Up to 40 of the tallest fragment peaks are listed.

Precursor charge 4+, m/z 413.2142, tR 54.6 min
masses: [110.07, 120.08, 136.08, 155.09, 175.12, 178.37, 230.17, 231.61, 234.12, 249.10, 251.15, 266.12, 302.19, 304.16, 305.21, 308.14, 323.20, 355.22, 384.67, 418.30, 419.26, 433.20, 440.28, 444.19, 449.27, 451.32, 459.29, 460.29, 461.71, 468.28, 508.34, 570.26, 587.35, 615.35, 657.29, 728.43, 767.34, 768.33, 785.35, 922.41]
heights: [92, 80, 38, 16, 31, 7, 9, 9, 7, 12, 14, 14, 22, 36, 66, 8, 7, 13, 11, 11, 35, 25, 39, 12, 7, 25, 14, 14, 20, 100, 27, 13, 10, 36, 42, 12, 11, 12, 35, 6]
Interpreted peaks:
m/z 175.12: y1 +R
m/z 304.16: y2 +E
m/z 433.20: y3 +E
m/z 570.26: y4 +H
m/z 657.29: y5 +S
m/z 785.35: y6 +Q
m/z 922.41: y7 +H
m/z 461.71: y7++
m/z 308.14: y7+++
m/z 468.28: b1 +[TMTpro]-Y
m/z 615.35: b2 +F
m/z 728.43: b3 +L
m/z 767.34: y6-H2O
m/z 768.33: y6-NH3
m/z 384.67: y6-NH3++
m/z 440.28: a1
m/z 587.35: a2
m/z 251.15: internal-LH
m/z 266.12: internal-HQ
m/z 110.07: imm(H)
m/z 120.08: imm(F)
m/z 136.08: imm(Y)
m/z 305.21: intact tag
Sequences that fit:
1. [TMTpro]-YFLHQSHEER (99%)
Calculated monoisotopic mass: 1648.8282 Da
Bonds covered: 9 of 9
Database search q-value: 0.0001
Source protein: Ferritin heavy chain (Fth1, P09528)
Position in protein: 55-64
Observed mass: 1648.828 Da

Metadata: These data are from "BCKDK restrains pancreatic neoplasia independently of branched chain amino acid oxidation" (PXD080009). The sample was sourced from Mus musculus. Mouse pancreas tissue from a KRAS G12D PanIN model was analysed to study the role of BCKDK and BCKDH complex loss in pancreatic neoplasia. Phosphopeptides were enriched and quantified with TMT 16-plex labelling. Sample conditions: material: pancreas tissue; extract: phosphopeptide enrichment (Fe-NTA). Enzyme used for proteolysis: trypsin. Measured on Orbitrap Fusion Lumos (HCD).